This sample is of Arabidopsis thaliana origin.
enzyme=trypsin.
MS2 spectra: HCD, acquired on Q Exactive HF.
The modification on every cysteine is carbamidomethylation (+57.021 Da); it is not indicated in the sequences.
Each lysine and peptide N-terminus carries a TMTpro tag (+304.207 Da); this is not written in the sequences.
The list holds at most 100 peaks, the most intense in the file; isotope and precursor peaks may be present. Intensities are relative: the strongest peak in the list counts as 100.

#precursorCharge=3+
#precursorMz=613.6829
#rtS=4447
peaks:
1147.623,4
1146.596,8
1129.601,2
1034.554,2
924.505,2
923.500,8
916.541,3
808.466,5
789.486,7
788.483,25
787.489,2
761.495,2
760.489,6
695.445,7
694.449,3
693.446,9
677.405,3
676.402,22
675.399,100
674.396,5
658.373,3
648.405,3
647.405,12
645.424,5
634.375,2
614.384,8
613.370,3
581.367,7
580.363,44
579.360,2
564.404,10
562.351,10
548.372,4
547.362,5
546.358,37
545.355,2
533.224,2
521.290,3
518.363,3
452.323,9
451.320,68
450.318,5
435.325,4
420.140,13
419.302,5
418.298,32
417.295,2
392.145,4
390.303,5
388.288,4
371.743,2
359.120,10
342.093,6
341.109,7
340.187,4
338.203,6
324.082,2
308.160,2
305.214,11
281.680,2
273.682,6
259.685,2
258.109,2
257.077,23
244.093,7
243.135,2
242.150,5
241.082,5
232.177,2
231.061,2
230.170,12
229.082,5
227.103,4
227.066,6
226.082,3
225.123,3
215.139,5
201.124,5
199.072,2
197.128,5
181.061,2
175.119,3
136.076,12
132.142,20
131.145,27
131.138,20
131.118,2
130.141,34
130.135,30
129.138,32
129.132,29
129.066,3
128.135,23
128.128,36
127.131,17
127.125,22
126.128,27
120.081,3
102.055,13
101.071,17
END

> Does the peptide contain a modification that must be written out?
No.

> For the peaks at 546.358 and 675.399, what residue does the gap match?
That is a gap of 129.041, so it matches glutamate (E) (residue mass 129.043).

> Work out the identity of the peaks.
451.320	y1 +K
580.363	y2 +E
693.446	y3 +L
808.466	y4 +D
923.500	y5 +D
418.298	b1 +L
546.358	b2 +Q
675.399	b3 +E
788.483	b4 +I
916.541	b5 +Q
1146.596	b7 +DD
562.351	y2-H2O
281.680	y2-H2O++
1147.623	y7-NH3
658.373	b3-NH3
390.303	a1
518.363	a2
647.405	a3
760.489	a4
215.139	int. EI-CO
225.123	int. EI-H2O
231.061	int. DD
242.150	int. IQ
243.135	int. EI
244.093	int. QD
258.109	int. QE
359.120	int. QDD
101.071	immonium Q
102.055	immonium E
305.214	intact tag
126.128	reporter ion
127.125	reporter ion
127.131	reporter ion
128.128	reporter ion
128.135	reporter ion
129.132	reporter ion
129.138	reporter ion
130.135	reporter ion
130.141	reporter ion
131.138	reporter ion
131.145	reporter ion
132.142	reporter ion
419.302	b1 isotope
452.323	y1 isotope
547.362	b2 isotope
581.367	y2 isotope
648.405	a3 isotope
676.402	b3 isotope
677.405	b3 2nd isotope
694.449	y3 isotope
761.495	a4 isotope
789.486	b4 isotope
924.505	y5 isotope

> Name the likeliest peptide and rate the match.
LQEIQDDLEK
Chance of being right: 99%

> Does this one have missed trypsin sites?
Zero missed sites.

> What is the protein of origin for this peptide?
NAP1-related protein 1 (NRP1, Q9CA59), residues 34 to 43; it is shared, with other genes numbering 4.